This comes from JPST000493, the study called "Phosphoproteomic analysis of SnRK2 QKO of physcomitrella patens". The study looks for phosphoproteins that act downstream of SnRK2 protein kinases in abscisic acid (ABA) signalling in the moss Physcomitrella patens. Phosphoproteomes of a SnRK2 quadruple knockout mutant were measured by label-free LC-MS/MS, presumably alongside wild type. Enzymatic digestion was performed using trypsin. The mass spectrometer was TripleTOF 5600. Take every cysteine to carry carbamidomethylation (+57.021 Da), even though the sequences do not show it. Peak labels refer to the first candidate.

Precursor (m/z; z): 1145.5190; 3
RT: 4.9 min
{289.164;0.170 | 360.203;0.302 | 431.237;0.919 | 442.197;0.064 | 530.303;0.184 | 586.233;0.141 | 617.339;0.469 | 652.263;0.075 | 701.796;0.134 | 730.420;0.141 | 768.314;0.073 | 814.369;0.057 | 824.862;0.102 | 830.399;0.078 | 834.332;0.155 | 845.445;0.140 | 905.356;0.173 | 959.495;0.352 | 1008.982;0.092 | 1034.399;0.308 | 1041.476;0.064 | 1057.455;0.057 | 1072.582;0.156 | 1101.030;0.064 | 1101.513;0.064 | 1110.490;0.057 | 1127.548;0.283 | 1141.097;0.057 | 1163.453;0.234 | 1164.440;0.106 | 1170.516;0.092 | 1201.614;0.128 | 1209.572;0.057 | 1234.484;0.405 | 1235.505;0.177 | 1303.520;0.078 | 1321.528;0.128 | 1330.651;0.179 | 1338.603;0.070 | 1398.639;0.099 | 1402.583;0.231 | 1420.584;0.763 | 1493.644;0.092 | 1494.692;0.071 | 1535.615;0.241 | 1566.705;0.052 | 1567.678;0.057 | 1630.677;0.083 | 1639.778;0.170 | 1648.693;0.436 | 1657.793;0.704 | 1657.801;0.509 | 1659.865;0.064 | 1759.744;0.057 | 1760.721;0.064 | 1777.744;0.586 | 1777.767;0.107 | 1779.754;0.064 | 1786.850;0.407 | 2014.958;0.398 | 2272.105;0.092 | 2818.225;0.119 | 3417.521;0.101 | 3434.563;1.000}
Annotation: y2 = 289.164; y3 = 360.203; y4 = 431.237; y5 = 530.303; y6 = 617.339; y7 = 730.420; y8 = 845.445; y9 = 959.495; y10 = 1072.582; y11 = 1201.614; y12 = 1330.651; y15 = 1657.801; y16 = 1786.850; y18 = 2014.958; y20^2 = 1101.030; y21 = 2272.105; b7 = 834.332; b8 = 905.356; b9 = 1034.399; b10 = 1163.453; b11 = 1234.484; b12 = 1321.528; b13 = 1420.584; b14 = 1535.615; b15 = 1648.693; b16 = 1777.744; b25 = 2818.225; y15-H2O = 1639.778; y21-H2O^2 = 1127.548; y27-H2O^2 = 1494.692; b12-H2O = 1303.520; b13-H2O = 1402.583; b15-H2O = 1630.677; b16-H2O = 1759.744; b16-NH3 = 1760.721; internal PSEQ = 442.197; internal PTEEE = 586.233
Candidate: DPSEQNYAEEASVDIEPTEEELNDLSVAANR, 70%; else PDSEQNYAEEASVDIEPTEEELNDLSVAANR, 30%
The peaks leave doubt about the order of one residue pair.